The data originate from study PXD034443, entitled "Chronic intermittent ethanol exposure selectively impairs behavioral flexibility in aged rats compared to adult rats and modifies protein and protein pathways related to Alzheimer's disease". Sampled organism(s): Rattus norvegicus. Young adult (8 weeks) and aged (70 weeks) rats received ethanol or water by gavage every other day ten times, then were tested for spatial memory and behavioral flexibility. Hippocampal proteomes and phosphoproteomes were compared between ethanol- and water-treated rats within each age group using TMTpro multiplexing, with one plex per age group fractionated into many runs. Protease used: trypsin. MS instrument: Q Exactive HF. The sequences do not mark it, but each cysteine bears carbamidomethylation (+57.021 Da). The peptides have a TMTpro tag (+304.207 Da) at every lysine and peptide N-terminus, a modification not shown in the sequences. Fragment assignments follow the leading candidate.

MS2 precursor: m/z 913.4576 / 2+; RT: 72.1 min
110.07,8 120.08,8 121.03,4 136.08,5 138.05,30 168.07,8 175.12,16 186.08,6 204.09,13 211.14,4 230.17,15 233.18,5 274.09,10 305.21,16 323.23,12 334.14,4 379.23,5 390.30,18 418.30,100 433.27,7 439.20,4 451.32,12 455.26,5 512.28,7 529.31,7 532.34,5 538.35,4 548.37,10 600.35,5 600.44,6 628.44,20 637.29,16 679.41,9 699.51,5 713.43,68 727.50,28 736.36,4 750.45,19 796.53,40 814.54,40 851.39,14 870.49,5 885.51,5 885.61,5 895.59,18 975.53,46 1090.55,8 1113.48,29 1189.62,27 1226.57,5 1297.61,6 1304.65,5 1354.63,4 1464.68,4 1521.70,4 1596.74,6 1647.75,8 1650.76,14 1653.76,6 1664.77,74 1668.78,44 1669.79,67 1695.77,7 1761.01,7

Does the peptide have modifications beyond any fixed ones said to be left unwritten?
No.

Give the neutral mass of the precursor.
With 1.00728 as the proton mass, (m/z − 1.00728) × 2 = 1824.901 Da.

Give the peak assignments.
175.12 -> y1 +R; 529.31 -> y5; 600.35 -> y6 +A; 713.43 -> y7 +I; 975.53 -> y9 +FD; 1090.55 -> y10 +D; 1189.62 -> y11 +V; 1304.65 -> y12 +D; 1464.68 -> y13 +C; 637.29 -> b3 +GCD; 736.36 -> b4 +V; 851.39 -> b5 +D; 1113.48 -> b7 +FD; 1226.57 -> b8 +I; 1297.61 -> b9 +A; 1354.63 -> b10 +G; 455.26 -> y4-NH3; 512.28 -> y5-NH3; 120.08 -> immonium F; 305.21 -> whole tag

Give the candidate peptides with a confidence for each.
* GCDVDFDIAGPSIR [99%]

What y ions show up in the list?
y1, y5, y6, y7, y9, y10, y11, y12 and y13.

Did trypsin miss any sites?
None present.

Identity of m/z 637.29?
mz=637.29; ion=b3; description=the first 3 residues (GCD), charge 1+

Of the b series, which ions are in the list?
b3, b4, b5, b7, b8, b9 and b10.